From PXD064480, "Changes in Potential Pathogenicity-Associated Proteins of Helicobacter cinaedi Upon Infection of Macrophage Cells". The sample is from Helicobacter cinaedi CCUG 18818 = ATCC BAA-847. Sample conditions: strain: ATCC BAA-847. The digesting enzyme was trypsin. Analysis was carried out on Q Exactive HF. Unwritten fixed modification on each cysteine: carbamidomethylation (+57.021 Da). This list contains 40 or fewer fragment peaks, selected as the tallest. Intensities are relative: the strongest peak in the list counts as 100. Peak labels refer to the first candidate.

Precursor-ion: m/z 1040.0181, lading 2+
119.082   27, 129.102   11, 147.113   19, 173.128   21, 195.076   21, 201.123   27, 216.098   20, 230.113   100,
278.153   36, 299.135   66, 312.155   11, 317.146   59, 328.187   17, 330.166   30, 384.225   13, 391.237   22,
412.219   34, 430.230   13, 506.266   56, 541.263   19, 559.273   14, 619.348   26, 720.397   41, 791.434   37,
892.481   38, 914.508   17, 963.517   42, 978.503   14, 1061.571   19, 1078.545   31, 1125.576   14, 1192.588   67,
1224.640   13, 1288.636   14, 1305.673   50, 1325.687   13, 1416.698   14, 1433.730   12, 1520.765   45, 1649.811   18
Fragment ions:
m/z 129.102: y1-H2O
m/z 147.113: y1
m/z 173.128: int. SL-CO
m/z 201.123: int. SL
m/z 216.098: int. QS
m/z 230.113: b2
m/z 278.153: y2
m/z 299.135: b3-H2O
m/z 312.155: int. SLE-H2O
m/z 317.146: b3
m/z 330.166: int. SLE
m/z 391.237: y3
m/z 412.219: b4-H2O
m/z 430.230: b4
m/z 506.266: y4
m/z 541.263: b5-H2O
m/z 559.273: b5
m/z 619.348: y5
m/z 720.397: y6
m/z 791.434: y7
m/z 892.481: y8
m/z 963.517: y9
Match: TQSLESQLNNATATIDIMK at M+1
Confidence: 90%
Other possibilities: -
Chemical formula: C86H148N24O33S
Calculated mass: 2077.0361 Da
Matched intensity: 64%
Cleavages seen: 13 of 18
Order not shown by the fragments: T1-Q2, S6-N10